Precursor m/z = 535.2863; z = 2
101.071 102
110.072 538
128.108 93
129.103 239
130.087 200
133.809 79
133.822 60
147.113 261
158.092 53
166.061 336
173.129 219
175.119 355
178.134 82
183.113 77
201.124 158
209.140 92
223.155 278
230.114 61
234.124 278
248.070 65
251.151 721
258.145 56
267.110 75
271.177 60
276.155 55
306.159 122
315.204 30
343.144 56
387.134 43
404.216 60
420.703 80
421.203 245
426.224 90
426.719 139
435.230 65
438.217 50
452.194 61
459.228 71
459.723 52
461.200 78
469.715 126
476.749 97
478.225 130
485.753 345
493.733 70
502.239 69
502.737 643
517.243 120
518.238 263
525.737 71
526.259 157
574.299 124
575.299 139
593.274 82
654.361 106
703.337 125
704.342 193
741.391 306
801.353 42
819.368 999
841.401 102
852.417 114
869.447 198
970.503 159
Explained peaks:
101.071,imm. Q
110.072,imm. H
129.103,y1-H2O
130.087,y1-NH3
147.113,y1
173.129,a2
183.113,b2-H2O
201.124,b2
258.145,y2-H2O
276.155,y2
404.216,y3
426.224,y7-H2O²⁺
426.719,y7-NH3²⁺
435.230,y7²⁺
476.749,y8-H2O²⁺
485.753,y8²⁺
654.361,y5
741.391,y6
852.417,y7-NH3
869.447,y7
970.503,y8
Proposed peptide: VTQSHLQEK
Certainty: 99%
PTMs: none
Explained intensity: 34%
Bond coverage: 7 of 8
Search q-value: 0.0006
Protein match: YLP motif-containing protein 1 (YLPM1, A0A8V0XWJ5)
Organism: Gallus gallus
Neutral mass: 1068.558 Da

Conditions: Conditions of this sample: organism: Gallus gallus; fraction: high-pH fraction 7. The protease used was trypsin. Note that the data were acquired on Q Exactive with HCD fragmentation.